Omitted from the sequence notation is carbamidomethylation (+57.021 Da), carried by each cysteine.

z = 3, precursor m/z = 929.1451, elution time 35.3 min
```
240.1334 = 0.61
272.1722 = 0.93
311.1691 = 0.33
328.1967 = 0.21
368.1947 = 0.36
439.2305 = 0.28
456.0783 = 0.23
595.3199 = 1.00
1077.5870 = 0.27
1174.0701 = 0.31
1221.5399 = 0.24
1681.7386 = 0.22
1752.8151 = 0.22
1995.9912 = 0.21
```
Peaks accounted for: 272.17 [y2 +PR] | 595.32 [y5 +PPE] | 240.13 [b3 +APA] | 311.17 [b4 +A] | 439.23 [b5 +Q] | 368.19 [internal PAAQ]
Hits:
1) APAAQPPAEHGPPPPRPAPGPAEPPEPR, 60%
2) other, 40%

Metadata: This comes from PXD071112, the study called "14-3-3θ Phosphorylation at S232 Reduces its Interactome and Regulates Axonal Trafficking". Sample origin: Mus musculus. The sample: material: cerebral cortex; genotype: 14-3-3θ S232A knock-in; sex: female; time: 3 months of age; extract: anti-14-3-3θ immunoprecipitation. The digesting enzyme was trypsin. MS instrument: LTQ Orbitrap Velos | fragmentation: HCD.